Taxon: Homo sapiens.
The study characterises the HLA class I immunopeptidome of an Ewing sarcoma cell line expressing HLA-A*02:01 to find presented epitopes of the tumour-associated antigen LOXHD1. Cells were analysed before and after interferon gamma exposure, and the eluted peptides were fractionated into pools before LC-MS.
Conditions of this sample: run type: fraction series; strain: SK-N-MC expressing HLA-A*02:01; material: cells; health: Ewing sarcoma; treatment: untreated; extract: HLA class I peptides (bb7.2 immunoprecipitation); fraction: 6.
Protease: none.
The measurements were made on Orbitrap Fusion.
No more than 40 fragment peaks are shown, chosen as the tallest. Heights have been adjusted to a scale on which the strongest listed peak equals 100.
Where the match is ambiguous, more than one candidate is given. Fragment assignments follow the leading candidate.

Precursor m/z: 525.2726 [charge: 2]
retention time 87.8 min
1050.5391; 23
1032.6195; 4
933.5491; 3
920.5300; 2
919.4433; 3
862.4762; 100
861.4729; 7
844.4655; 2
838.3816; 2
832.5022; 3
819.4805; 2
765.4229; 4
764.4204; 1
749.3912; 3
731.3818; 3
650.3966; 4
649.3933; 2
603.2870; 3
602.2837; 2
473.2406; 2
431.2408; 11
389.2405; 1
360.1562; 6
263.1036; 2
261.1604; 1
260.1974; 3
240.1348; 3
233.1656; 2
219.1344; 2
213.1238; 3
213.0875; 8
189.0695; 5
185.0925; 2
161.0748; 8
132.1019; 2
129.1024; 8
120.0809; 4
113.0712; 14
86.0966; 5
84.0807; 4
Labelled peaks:
132.10: y1
260.20: y2
389.24: y3
649.39: y5
764.42: y6
861.47: y7
431.24: y7^2
189.07: b2
161.07: a2
84.08: immonium K-NH3
86.10: immonium L/I
120.08: immonium F
Candidate: GMPDFLEKL
Chance of being right: 99%
Next best: none found
Calculated monoisotopic mass: 1048.5263 Da | Error: +4.1 ppm | Explained intensity: 20% | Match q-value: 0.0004 | Source protein: StAR-related lipid transfer protein 7, mitochondrial (STARD7, Q9NQZ5) | Residues: 310-318 | Precursor neutral mass: 1048.531 Da